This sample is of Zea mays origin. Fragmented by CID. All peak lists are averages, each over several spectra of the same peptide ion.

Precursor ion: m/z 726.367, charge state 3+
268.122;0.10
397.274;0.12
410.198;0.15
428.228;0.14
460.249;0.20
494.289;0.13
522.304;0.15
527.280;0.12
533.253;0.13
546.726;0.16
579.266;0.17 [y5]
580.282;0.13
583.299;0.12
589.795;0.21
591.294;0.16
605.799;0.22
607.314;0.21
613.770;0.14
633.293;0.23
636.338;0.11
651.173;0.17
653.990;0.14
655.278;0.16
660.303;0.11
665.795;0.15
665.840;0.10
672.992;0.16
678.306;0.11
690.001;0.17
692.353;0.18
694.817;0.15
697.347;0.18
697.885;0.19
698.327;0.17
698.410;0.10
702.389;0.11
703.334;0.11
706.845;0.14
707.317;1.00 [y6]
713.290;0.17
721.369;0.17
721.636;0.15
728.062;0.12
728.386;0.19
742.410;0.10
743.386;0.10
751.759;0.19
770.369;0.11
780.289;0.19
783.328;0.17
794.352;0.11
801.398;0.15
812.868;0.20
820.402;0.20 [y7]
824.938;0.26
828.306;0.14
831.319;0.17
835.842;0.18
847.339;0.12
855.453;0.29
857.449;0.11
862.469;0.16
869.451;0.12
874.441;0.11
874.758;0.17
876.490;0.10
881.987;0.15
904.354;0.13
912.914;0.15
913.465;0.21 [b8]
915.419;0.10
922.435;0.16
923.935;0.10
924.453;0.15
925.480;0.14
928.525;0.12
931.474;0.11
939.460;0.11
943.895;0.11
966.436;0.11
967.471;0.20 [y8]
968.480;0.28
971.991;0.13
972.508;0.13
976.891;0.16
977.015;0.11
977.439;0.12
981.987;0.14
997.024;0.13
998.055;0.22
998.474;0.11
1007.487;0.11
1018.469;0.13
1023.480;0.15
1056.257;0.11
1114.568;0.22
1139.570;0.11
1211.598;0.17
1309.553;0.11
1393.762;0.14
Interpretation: NPVFVENLPAEFIQTTDSR, probability 0.90
Modifications: none
Elemental formula: C97H149N25O32
Intensity explained: 11%
Cleavages seen: 5 of 18